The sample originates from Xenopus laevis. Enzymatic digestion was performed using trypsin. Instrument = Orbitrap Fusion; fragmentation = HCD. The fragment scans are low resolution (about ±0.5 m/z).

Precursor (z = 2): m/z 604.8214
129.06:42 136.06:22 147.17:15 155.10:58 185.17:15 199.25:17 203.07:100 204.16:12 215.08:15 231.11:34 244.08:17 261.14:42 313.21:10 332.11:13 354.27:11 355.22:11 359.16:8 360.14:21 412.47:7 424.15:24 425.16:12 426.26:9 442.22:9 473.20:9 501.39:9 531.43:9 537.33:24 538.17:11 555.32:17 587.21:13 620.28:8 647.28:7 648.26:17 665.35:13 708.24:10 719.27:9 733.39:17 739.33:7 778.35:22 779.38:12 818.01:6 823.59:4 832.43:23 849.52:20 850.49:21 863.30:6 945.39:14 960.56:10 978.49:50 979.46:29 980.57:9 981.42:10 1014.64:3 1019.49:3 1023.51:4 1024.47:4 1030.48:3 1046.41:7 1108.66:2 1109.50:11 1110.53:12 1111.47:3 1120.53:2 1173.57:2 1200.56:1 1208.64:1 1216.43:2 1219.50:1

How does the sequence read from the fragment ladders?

The neutral mass of the precursor (m/z 604.8214, 2+) is 1207.628 Da.

y fragments, read from the C-terminus, starting with one water and one proton (19.018):
y1 147.17: +128.15 = K/Q
y2 261.14: +113.97 = N
y3 424.15: +163.01 = Y
y4 537.33: +113.18 = L/I
y5 665.35: +128.02 = K/Q
y6 778.35: +113.00 = L/I
y7 849.52: +71.17 = A
y8 978.49: +128.97 = E
y9 1109.50: +131.01 = M
Delta mass, final y ion to intact peptide (MH+): 99.14 = V

Beginning at a proton (1.007), read the b ions from the N-terminus:
b2 231.11: +230.10 = possibly D + D, or E + T, or M + V (order not shown)
b3 360.14: +129.03 = E

The assignment is VMEALQLYNK, and calculation gives its mass as 1207.627 Da. The masses do not tell L from I or K from Q, so that choice is not read from the ladders.

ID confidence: 0.99
Peak labels:
| m/z | ion |
|---|---|
| 129.06 | y1-H2O |
| 136.06 | immonium Y |
| 147.17 | y1 |
| 203.07 | a2 |
| 231.11 | b2 |
| 244.08 | y2-NH3 |
| 261.14 | y2 |
| 332.11 | a3 |
| 360.14 | b3 |
| 424.15 | y3 |
| 537.33 | y4 |
| 538.17 | y4 isotope |
| 555.32 | y9++ |
| 647.28 | y5-H2O |
| 665.35 | y5 |
| 778.35 | y6 |
| 779.38 | y6 isotope |
| 832.43 | y7-NH3 |
| 849.52 | y7 |
| 978.49 | y8 |
| 979.46 | y8 isotope |
| 1109.50 | y9 |